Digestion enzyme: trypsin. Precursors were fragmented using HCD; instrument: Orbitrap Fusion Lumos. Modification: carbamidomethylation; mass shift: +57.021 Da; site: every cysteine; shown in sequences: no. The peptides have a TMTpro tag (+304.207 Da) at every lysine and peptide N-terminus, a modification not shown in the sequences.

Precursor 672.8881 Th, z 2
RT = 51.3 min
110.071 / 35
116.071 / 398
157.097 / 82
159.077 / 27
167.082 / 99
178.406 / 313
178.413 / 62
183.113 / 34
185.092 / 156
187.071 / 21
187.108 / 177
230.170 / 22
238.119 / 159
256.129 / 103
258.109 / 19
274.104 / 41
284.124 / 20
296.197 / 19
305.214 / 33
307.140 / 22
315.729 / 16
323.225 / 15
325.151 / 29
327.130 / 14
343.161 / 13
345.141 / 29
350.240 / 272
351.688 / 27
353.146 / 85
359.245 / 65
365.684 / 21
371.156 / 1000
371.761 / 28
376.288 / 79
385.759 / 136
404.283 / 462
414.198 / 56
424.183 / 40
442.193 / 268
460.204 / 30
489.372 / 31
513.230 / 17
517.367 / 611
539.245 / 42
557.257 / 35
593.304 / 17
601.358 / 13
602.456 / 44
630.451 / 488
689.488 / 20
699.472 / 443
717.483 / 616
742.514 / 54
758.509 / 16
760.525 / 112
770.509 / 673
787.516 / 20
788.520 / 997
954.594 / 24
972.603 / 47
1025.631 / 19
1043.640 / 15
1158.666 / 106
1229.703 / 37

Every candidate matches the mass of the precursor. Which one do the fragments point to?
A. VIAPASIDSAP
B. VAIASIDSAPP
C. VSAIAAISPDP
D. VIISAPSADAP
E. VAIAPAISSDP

Option D, VIISAPSADAP. b and y ions that find a matching peak: 6 for A, 3 for B, 3 for C, 13 for D and 3 for E.

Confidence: 99%
Peak labels:
116.071,y1
157.097,internal PS-CO
159.077,internal SA
167.082,internal PS-H2O
185.092,internal PS
187.071,internal AD
187.108,y2
238.119,internal SAP-H2O
256.129,internal SAP
258.109,internal ADA
274.104,internal SAD
284.124,y3-H2O
305.214,intact tag
343.161,internal SAPS
345.141,internal SADA
371.156,internal PSAD
376.288,a1
404.283,b1
442.193,y5-H2O
460.204,y5
489.372,a2
517.367,b2
539.245,y6-H2O
557.257,y6
602.456,a3
630.451,b3
689.488,a4
699.472,b4-H2O
717.483,b4
760.525,a5
770.509,b5-H2O
788.520,b5
954.594,b7-H2O
972.603,b7
1025.631,b8-H2O
1043.640,b8
1158.666,b9
1229.703,b10